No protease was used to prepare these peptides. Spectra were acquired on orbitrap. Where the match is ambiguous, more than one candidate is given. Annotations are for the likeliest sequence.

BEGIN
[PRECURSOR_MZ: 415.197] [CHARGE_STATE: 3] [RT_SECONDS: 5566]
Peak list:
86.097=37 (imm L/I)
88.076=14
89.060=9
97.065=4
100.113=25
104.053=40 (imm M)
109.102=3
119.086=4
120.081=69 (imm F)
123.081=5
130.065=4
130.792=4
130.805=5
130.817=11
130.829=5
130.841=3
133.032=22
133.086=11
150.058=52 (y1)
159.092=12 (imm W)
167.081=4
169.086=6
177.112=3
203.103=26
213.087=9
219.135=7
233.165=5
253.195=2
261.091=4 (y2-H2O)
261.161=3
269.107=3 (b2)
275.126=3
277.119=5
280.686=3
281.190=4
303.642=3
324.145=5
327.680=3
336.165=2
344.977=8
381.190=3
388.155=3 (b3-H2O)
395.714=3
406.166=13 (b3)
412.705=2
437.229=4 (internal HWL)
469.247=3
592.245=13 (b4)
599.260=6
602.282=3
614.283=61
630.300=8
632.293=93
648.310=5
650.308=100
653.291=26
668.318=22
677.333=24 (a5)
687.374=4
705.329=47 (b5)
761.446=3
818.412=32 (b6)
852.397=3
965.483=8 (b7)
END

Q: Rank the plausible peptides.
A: MHHWLLFEM
Certainty: 99%
Runners-up: n/a

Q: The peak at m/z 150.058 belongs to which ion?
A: The ion at m/z 150.058 is y1, corresponding to the last residue (M), charge 1+.